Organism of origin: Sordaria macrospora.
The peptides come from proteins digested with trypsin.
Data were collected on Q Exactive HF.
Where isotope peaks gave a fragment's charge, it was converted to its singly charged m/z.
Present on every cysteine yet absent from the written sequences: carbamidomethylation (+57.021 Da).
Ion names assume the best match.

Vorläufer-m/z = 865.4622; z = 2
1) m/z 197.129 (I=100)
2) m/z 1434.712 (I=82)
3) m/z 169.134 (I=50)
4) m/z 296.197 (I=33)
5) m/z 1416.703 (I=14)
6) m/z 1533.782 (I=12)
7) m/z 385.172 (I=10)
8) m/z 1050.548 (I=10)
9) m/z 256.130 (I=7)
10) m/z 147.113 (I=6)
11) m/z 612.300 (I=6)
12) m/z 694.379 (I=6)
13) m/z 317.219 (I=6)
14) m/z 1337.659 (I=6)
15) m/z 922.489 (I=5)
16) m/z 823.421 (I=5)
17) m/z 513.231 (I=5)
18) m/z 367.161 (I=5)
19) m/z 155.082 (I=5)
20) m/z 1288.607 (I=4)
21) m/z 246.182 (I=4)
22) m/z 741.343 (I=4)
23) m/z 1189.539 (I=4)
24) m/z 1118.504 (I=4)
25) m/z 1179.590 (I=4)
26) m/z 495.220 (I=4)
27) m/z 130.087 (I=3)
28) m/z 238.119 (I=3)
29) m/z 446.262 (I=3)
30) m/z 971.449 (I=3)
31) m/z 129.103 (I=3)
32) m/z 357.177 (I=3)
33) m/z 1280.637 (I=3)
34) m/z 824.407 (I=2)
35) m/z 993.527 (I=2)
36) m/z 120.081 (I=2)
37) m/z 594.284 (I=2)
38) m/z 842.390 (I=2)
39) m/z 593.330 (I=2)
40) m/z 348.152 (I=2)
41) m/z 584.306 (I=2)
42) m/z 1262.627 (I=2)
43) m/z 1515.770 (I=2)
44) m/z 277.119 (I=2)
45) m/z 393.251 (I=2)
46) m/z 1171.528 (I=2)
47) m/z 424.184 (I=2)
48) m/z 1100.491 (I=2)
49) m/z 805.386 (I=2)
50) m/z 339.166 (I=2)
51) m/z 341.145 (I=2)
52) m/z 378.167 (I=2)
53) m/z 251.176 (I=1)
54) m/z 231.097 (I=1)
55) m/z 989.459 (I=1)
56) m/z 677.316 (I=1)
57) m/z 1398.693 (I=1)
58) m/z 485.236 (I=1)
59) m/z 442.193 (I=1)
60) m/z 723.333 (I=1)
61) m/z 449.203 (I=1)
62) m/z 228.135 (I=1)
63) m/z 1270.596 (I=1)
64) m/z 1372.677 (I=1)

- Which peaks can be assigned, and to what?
  y1 at 147.113 | y2 at 246.182 | y3 at 317.219 | y4 at 446.262 | y5 at 593.330 | y6 at 694.379 | y7 at 823.421 | y8 at 922.489 | y9 at 993.527 | y10 at 1050.548 | y11 at 1179.590 | y12 at 1280.637 | y13 at 1337.659 | y14 at 1434.712 | y15 at 1533.782 | b2 at 197.129 | b3 at 296.197 | b4 at 393.251 | y1-18 at 129.103 | y1-17 at 130.087 | y12-18 at 1262.627 | y14-18 at 1416.703 | y15-18 at 1515.770 | a2 at 169.134 | int PG at 155.082 | int GAV at 228.135 | int TE at 231.097 | int PGT-18 at 238.119 | int PGT at 256.130 | int FE at 277.119 | int EGAV at 357.177 | int ETF at 378.167 | int PGTE at 385.172 | int PGTEG at 442.193 | int TFEA at 449.203 | int PGTEGA at 513.231 | immonium F at 120.081

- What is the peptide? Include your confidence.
  PVVPGTEGAVETFEAVK
Confidence in the match: very high, 99%